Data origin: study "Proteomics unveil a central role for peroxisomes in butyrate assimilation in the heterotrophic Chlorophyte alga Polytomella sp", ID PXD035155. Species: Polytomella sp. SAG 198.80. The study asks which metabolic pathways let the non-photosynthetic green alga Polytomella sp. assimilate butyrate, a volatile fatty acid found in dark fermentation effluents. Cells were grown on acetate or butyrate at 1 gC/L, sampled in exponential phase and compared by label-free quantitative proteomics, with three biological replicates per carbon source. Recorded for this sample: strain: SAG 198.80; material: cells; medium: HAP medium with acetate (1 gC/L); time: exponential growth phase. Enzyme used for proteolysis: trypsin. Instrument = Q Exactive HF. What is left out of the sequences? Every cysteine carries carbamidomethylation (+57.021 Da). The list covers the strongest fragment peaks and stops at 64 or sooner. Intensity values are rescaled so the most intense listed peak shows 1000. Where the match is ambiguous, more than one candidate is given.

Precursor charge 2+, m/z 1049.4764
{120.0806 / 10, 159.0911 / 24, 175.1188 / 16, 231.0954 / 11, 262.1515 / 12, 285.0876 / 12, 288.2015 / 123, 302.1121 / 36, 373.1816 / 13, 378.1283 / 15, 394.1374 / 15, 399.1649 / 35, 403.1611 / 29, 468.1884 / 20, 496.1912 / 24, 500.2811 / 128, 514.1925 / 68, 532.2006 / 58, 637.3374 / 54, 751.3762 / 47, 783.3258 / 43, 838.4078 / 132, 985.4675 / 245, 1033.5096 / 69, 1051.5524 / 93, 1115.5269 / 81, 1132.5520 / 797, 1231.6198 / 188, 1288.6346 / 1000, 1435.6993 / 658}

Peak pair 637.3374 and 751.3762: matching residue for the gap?
Between the peaks lies a gap of 114.0388, matching asparagine (N), for which the residue mass is 114.0429.

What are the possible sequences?
1) ETWDMFGVFFSNHPDLR 0.99

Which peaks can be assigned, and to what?
120.08: F immonium
159.09: W immonium
175.12: y1
231.10: b2
288.20: y2
302.11: WD internal
394.14: DMF internal
399.16: b3-H2O
403.16: TWD internal
500.28: y4
514.19: b4-H2O
532.20: b4
637.34: y5
751.38: y6
838.41: y7
985.47: y8
1115.53: y9-NH3
1132.55: y9
1231.62: y10
1288.63: y11
1435.70: y12

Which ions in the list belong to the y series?
y1, y2, y4, y5, y6, y7, y8, y9, y10, y11 and y12.